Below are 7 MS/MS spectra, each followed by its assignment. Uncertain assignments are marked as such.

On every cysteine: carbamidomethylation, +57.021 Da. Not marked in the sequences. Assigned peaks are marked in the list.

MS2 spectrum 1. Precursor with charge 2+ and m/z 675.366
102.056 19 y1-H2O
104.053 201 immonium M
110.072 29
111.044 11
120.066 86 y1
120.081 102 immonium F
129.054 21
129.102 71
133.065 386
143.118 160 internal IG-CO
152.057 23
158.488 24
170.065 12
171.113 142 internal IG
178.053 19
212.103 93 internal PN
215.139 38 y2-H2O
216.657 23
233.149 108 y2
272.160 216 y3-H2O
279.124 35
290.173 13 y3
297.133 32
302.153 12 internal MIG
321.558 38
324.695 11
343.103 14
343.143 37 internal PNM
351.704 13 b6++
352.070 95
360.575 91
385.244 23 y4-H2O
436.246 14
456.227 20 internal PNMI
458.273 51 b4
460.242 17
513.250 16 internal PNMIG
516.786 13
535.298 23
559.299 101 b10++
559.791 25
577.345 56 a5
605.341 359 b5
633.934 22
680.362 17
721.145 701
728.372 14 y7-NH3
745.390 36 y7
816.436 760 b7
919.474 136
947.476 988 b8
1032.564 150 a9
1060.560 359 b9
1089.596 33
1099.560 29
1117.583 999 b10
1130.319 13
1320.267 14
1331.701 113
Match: RSTIFPNMIGLT [0.99]
Calculated monoisotopic mass: 1348.7173 Da | Observed mass: 1348.717 Da

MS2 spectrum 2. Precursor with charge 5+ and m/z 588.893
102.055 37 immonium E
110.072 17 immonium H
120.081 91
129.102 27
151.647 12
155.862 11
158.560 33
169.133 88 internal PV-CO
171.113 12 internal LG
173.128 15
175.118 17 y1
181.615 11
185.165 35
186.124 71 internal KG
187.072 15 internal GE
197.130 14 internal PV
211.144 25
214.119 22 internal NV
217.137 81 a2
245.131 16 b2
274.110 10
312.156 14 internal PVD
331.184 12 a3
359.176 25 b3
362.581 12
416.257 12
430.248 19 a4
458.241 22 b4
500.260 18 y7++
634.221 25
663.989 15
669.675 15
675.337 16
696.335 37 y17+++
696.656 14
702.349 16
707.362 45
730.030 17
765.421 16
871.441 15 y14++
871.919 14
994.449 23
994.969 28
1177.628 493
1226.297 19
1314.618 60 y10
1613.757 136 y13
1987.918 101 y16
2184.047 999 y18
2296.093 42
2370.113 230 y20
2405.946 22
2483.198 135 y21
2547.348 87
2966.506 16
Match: IMNVLGEPVDMKGEIGEEERW[Dioxidation]AIHR [0.80]; or anything else [0.20]
Observed mass: 2939.429 Da

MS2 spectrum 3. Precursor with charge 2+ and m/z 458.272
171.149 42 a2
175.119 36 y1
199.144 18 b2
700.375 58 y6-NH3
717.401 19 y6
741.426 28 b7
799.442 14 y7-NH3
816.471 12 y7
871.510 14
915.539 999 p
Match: VVTGRVER [0.90]
Calculated monoisotopic mass: 914.5298 Da | Observed mass: 914.529 Da

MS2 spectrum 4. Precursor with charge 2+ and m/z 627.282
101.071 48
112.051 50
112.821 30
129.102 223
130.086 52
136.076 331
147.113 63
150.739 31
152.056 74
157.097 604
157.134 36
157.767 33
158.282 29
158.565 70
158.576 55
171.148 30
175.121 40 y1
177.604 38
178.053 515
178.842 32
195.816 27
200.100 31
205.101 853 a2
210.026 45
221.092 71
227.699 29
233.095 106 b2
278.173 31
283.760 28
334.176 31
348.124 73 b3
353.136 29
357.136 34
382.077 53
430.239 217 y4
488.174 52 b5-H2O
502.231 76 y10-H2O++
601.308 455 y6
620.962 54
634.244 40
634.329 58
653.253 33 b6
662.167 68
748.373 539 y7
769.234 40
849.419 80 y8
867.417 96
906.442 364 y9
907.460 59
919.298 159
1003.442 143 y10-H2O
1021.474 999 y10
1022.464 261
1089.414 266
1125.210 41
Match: TMDGTFGNPASR [0.99]
Calculated monoisotopic mass: 1252.5506 Da | Observed mass: 1252.549 Da

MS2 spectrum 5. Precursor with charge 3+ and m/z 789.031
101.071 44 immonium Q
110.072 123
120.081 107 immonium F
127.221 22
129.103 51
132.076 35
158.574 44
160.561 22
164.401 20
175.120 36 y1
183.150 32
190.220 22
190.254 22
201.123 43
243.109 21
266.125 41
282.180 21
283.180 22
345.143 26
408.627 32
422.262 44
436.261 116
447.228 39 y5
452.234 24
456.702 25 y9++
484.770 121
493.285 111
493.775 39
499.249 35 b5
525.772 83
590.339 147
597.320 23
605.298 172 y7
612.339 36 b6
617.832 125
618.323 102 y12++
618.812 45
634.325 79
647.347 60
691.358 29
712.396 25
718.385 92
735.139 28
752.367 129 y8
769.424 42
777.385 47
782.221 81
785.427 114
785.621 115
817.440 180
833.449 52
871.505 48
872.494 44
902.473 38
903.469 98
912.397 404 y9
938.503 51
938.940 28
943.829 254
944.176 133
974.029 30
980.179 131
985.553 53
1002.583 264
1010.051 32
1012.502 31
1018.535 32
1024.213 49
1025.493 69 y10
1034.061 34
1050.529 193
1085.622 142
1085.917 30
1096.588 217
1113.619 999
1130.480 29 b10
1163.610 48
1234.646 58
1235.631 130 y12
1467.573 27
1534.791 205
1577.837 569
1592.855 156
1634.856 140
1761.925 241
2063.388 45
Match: AVEQALEDNCPLICFSASGGAR [0.90]
Calculated monoisotopic mass: 2364.0838 Da | Observed mass: 2364.071 Da

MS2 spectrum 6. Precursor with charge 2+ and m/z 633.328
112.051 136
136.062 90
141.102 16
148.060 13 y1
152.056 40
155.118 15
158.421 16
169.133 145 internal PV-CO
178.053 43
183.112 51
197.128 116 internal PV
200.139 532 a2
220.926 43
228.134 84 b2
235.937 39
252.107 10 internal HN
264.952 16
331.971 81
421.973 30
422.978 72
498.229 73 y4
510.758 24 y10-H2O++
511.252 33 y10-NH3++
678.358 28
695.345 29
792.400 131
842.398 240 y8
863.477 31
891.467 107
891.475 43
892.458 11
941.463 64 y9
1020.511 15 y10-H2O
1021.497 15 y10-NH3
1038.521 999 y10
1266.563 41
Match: NIPVGSTVHNVE [0.90]
Calculated monoisotopic mass: 1264.6412 Da | Observed mass: 1264.641 Da

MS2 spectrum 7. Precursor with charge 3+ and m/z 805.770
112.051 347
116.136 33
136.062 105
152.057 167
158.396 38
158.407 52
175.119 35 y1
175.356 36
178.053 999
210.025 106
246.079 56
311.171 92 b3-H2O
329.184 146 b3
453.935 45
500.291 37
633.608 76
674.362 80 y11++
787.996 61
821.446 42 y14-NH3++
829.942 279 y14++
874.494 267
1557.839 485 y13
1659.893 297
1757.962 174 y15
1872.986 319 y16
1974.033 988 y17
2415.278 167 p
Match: ITNITDVTPIPHN[Deamidated]GCRPPKKR [0.75]; or anything else [0.25]
Observed mass: 2414.288 Da

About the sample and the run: Species sampled: Escherichia coli. Cleaved with trypsin. Note that the instrument was Q Exactive Plus. Fragment peaks have been charge-reduced to 1+ wherever their charge could be determined.